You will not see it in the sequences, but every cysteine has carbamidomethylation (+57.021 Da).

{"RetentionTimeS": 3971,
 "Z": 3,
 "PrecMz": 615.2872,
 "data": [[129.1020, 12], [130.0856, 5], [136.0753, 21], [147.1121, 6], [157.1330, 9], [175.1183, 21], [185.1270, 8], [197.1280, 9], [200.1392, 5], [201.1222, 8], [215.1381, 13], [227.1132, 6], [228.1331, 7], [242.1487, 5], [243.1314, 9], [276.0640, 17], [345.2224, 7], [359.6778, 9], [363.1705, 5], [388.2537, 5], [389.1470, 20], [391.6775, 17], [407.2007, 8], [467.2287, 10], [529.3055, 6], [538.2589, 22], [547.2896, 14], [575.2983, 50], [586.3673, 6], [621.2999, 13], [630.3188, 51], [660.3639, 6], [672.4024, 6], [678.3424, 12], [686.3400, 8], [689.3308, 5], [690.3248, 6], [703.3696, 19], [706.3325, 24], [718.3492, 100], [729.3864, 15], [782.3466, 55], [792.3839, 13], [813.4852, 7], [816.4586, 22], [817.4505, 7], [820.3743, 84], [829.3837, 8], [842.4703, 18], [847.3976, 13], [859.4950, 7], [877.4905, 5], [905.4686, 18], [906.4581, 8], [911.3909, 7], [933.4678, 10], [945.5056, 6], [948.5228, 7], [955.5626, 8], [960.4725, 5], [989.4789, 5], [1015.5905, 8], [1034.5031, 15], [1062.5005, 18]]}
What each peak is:
136.0753	immonium Y
175.1183	y1
227.1132	b2-NH3
359.6778	y6-CH4SO 2+
391.6775	y6 2+
407.2007	b3
467.2287	y3
538.2589	y4
575.2983	b5
621.2999	y5-CH4SO
706.3325	b6
718.3492	y6-CH4SO
782.3466	y6
792.3839	a7
820.3743	b7
847.3976	y7-CH4SO
905.4686	a8
911.3909	y7
933.4678	b8
960.4725	y8-CH4SO
1034.5031	a9
1062.5005	b9
Best match: SRYPAMNIEPM(ox)AYER
Conf.: very high
Modifications: oxidation on M11
Molecular formula: C79H122N22O25S2
Calculated monoisotopic mass: 1842.8393 Da
Precursor error: +0.3 ppm
Matched intensity: 56%
Organism: Mytilus edulis
Order not shown by the fragments: S1-Y3, P4-A5, P10-M11, Y13-E14
Looks chimeric with: CDILVPAASER, 2+, precursor 615.81. Ions: b2 276.0640, b3 389.1470, y6 630.3188, y7 729.3864, y8 842.4703

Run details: Source organism: Mytilus edulis. Sample conditions: material: digestive gland mitochondria; extract: phosphoprotein enrichment; treatment: hypoxia-reoxygenation (10 min anoxia, 15 min reoxygenation). Proteins were digested with trypsin. Run on Q Exactive.